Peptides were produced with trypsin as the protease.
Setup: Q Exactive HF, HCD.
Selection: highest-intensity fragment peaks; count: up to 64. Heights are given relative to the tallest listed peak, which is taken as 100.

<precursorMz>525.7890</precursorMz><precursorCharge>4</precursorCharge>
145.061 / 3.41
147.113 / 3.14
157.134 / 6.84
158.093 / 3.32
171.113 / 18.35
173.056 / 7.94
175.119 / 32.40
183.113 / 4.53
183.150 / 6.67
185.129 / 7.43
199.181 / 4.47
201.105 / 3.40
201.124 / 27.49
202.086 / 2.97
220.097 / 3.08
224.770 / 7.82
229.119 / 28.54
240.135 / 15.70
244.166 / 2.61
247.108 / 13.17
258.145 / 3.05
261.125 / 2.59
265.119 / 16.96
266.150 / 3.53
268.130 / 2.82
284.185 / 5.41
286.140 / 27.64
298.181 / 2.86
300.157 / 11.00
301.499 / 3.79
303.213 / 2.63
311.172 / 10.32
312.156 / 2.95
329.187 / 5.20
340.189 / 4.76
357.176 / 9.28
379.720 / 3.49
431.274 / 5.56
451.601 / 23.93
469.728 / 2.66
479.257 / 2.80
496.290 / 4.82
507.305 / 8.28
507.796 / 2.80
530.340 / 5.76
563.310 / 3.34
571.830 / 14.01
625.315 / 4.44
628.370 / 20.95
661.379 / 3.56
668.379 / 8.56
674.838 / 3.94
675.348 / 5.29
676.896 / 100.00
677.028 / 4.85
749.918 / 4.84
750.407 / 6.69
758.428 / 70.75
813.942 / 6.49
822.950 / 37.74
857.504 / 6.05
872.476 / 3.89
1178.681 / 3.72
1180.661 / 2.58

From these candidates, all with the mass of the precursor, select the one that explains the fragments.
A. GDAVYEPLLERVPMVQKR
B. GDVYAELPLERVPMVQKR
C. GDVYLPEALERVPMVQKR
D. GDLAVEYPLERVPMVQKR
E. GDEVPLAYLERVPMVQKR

D, i.e. GDLAVEYPLERVPMVQKR. Matched b and y ion counts: 12 for A, 14 for B, 12 for C, 18 for D and 12 for E.

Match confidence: almost certain
Peak assignments: 175.119 is y1, 303.213 is y2, 431.274 is y3, 530.340 is y4, 661.379 is y5, 758.428 is y6, 379.720 is y6++, 857.504 is y7, 507.305 is y8++, 571.830 is y9++, 628.370 is y10++, 676.896 is y11++, 451.601 is y11+++, 822.950 is y13++, 872.476 is y14++, 173.056 is b2, 286.140 is b3, 357.176 is b4, 158.093 is y1-NH3, 563.310 is y9-NH3++, 668.379 is y11-NH3++, 749.918 is y12-NH3++, 813.942 is y13-H2O++, 268.130 is b3-H2O, 145.061 is a2, 258.145 is a3, 157.134 is internal LA-CO, 171.113 is internal AV, 185.129 is internal LA, 201.124 is internal DL-CO, 229.119 is internal DL, 261.125 is internal YP, 300.157 is internal DLA, 340.189 is internal PLE, 496.290 is internal PLER